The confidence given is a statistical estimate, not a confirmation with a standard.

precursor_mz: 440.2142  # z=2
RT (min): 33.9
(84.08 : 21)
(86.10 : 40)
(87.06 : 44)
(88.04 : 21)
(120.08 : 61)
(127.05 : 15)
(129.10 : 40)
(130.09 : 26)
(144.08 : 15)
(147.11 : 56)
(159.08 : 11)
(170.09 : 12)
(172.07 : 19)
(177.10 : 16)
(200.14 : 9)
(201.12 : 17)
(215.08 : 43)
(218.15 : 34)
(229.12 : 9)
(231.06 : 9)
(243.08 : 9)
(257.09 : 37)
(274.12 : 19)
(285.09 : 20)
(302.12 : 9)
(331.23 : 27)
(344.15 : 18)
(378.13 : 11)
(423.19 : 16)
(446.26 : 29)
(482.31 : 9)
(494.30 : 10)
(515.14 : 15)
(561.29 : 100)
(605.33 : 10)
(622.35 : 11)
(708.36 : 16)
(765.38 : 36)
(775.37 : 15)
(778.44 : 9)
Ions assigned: [(147.11, "y1"), (218.15, "y2"), (331.23, "y3"), (446.26, "y4"), (561.29, "y5"), (708.36, "y6"), (765.38, "y7"), (172.07, "b2"), (129.10, "y1-H2O"), (130.09, "y1-NH3"), (200.14, "y2-H2O"), (201.12, "y2-NH3"), (302.12, "b3-NH3"), (87.06, "a1"), (144.08, "a2"), (229.12, "int. DL"), (231.06, "int. DD"), (344.15, "int. DDL"), (378.13, "int. FDD"), (84.08, "Imm-K-NH3"), (86.10, "Imm-L/I"), (88.04, "Imm-D"), (120.08, "Imm-F")]
Leading candidate: NGFDDLAK, probability 99%
Formula: C38H58N10O14
Calculated mass: 878.4134 Da
Precursor error: +0.5 ppm
Protein match: Microtubule-binding protein (TGME49_249990, A0A125YQ73)
Organism: Toxoplasma gondii
Measured neutral mass: 878.414 Da

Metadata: Source species: Toxoplasma gondii ME49. Bead-bound proteins boiled in reducing buffer, partly separated on 12% Bis-Tris gel, Coomassie-stained, excised, reduced, alkylated, trypsin-digested in gel; 2 h C18 nanoLC on Orbitrap Eclipse, data-dependent HCD MS2. The sample: strain: ME49; extract: in-gel tryptic digest. The protein sample was treated with trypsin for digestion. The measurements were made on Orbitrap Eclipse.